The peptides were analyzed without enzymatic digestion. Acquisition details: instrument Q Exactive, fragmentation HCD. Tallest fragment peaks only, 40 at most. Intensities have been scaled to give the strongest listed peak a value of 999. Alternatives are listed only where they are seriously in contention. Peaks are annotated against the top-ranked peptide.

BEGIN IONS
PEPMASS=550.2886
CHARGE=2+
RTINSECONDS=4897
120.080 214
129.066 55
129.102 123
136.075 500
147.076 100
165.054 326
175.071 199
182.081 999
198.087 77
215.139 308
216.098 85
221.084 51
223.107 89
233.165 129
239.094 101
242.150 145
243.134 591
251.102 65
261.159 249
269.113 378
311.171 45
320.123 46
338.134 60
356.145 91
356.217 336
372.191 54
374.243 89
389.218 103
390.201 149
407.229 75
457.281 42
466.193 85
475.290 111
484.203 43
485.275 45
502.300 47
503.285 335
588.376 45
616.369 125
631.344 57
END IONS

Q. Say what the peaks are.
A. 120.080 = imm. F | 136.075 = imm. Y | 147.076 = int(SS-CO) | 175.071 = int(SS) | 182.081 = y1 | 198.087 = int(QS-H2O) | 215.139 = a2 | 216.098 = int(QS) | 233.165 = int(LF-CO) | 242.150 = int(LQ) | 243.134 = b2 | 251.102 = y2-H2O | 261.159 = int(LF) | 269.113 = y2 | 338.134 = y3-H2O | 356.145 = y3 | 356.217 = b3 | 372.191 = int(ELF-H2O) | 374.243 = int(LFL) | 389.218 = int(FLQ) | 390.201 = int(ELF) | 466.193 = y4-H2O | 475.290 = a4 | 484.203 = y4 | 485.275 = b4-H2O | 502.300 = int(LFLQ) | 503.285 = b4 | 588.376 = a5 | 616.369 = b5

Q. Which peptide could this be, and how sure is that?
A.
1. IELFLQSSY	99%

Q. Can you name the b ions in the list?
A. b2, b3, b4 and b5.

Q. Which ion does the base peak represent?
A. m/z 182.081, ion y1, the last residue (Y), charge 1+.